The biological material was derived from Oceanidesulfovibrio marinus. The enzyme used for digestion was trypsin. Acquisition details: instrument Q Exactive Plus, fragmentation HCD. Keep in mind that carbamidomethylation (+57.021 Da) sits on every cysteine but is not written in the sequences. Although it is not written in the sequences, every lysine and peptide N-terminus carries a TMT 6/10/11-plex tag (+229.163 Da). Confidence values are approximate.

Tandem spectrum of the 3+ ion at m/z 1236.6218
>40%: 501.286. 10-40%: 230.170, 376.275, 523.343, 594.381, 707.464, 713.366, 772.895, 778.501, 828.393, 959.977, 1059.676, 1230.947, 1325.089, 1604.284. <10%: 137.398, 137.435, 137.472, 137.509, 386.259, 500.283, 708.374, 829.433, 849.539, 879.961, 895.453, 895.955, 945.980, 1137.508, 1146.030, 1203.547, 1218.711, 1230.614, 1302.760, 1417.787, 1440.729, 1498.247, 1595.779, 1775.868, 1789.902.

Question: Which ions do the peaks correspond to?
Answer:
* 376.275 = y1 +K
* 523.343 = y2 +F
* 594.381 = y3 +A
* 707.464 = y4 +L
* 778.501 = y5 +A
* 849.539 = y6 +A
* 1059.676 = y8 +PL
* 1302.760 = y10 +NE
* 1417.787 = y11 +D
* 1789.902 = y14 +PCD
* 895.453 = y14^2
* 1440.729 = y21^2
* 1498.247 = y22^2 +D
* 1604.284 = y24^2 +PD
* 386.259 = b2 +GV
* 501.286 = b3 +D
* 713.366 = b5 +PD
* 828.393 = b6 +D
* 708.374 = b9^2 +ETK
* 772.895 = b10^2 +E
* 829.433 = b11^2 +I
* 879.961 = b12^2 +T
* 959.977 = b13^2 +C
* 1146.030 = b16^2 +PCD
* 1203.547 = b17^2 +D
* 1325.089 = b19^2 +NE
* 1595.779 = y24-NH3^2
* 1137.508 = b16-NH3^2
* 1230.614 = prec-H2O^3
* 1230.947 = prec-NH3^3
* 230.170 = tag ion
* 895.955 = y14^2 isotope

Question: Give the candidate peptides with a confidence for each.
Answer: GVDPDDETKEITCPCDDNEPLAALAFK (99%)